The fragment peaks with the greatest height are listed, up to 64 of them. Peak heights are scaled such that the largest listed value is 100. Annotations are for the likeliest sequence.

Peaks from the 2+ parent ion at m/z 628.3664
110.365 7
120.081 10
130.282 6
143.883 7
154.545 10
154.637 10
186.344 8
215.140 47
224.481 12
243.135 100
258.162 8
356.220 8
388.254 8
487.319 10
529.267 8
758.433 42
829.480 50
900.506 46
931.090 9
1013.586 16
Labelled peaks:
m/z 388.254: y3 +QIK
m/z 487.319: y4 +V
m/z 758.433: y7 +GVD
m/z 829.480: y8 +A
m/z 900.506: y9 +A
m/z 1013.586: y10 +L
m/z 243.135: b2 +LE
m/z 356.220: b3 +L
m/z 215.140: a2
Possible sequences:
#1 LELAAGVDVQIK: 99%
Formula: C56H98N14O18; Monoisotopic mass: 1254.7184 Da; Error: -0.1 ppm; Matched intensity: 78%; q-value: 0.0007; Precursor neutral mass: 1254.718 Da

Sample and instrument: Peptides were produced with trypsin as the protease. Spectra were acquired by HCD fragmentation; the instrument was Q Exactive.